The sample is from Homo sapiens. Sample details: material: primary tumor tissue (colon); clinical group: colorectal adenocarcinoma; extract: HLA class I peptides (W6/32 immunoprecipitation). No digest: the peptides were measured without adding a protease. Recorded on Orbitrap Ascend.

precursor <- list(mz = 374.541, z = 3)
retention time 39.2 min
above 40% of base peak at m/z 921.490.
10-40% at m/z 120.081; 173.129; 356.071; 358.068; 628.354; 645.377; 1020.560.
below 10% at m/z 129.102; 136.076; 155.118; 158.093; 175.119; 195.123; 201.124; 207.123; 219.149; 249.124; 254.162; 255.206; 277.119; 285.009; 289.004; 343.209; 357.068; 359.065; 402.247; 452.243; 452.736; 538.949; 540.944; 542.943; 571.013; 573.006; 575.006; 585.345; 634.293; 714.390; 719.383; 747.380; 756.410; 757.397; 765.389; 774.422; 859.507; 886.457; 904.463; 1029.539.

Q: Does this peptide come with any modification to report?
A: Negative.

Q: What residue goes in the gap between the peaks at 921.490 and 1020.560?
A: Subtraction gives 99.070, which matches the residue mass of valine (V) (99.068).

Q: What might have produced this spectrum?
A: TVFESRNLR
Confidence: 99%

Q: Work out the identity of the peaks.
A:
mz,ion
175.119,y1
402.247,y3
645.377,y5
774.422,y6
921.490,y7
1020.560,y8
201.124,b2
158.093,y1-NH3
628.354,y5-NH3
756.410,y6-H2O
757.397,y6-NH3
904.463,y7-NH3
452.243,y7-H2O++
452.736,y7-NH3++
173.129,a2
249.124,internal FE-CO
277.119,internal FE
120.081,F immonium

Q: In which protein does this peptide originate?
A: Protein FAM174C (FAM174C, Q9BVV8), residues 124 to 132.

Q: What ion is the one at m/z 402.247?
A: The peak at m/z 402.247 is y3: the last 3 residues (NLR), charge 1+.

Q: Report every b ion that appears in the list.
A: b2.

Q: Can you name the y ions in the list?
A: y1, y3, y5, y6, y7 and y8.